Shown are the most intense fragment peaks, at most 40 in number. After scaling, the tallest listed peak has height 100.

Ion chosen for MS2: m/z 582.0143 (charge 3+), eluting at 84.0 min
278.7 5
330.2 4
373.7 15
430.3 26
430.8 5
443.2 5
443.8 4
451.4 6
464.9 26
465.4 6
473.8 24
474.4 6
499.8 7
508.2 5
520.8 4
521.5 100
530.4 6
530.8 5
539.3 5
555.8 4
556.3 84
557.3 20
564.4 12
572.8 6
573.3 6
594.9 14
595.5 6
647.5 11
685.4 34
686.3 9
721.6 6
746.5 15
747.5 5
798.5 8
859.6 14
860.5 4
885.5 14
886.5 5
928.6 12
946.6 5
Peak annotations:
556.3 y5+
278.7 y5++
685.4 y6+ +E
798.5 y7+ +L
885.5 y8+ +S
443.2 y8++
499.8 y9++ +L
647.5 b3+ +(tmtpro)-LTQ
746.5 b4+ +V
373.7 b4++
859.6 b5+ +L
430.3 b5++
946.6 b6+ +S
473.8 b6++
530.4 b7++ +L
594.9 b8++ +E
721.6 b11++ +PGV
539.3 y5-NH3+
928.6 b6-H2O+
464.9 b6-H2O++
521.5 b7-H2O++
557.3 y5+ isotope
686.3 y6+ isotope
747.5 b4+ isotope
860.5 b5+ isotope
886.5 y8+ isotope
Call: (tmtpro)-LTQVLSLEPGVQR - firm, 99%
Modified residues: a TMTpro tag on the N-terminus
Chemical formula: C71[13C]7H135N19[15N]2O23
Intensity explained: 86%
Bond coverage: 7 of 12
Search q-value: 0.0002
Species: Streptomyces formicae
Measured neutral mass: 1743.021 Da

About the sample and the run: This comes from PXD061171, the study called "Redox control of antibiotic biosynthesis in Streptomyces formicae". The sample is from Streptomyces formicae. The sample: material: whole-cell biomass; medium: SFM agar; time: 5 days growth. Protein cleavage by trypsin. Tandem mass spectra were obtained on Orbitrap Eclipse by means of CID fragmentation. Fragment tolerance: 0.5 m/z.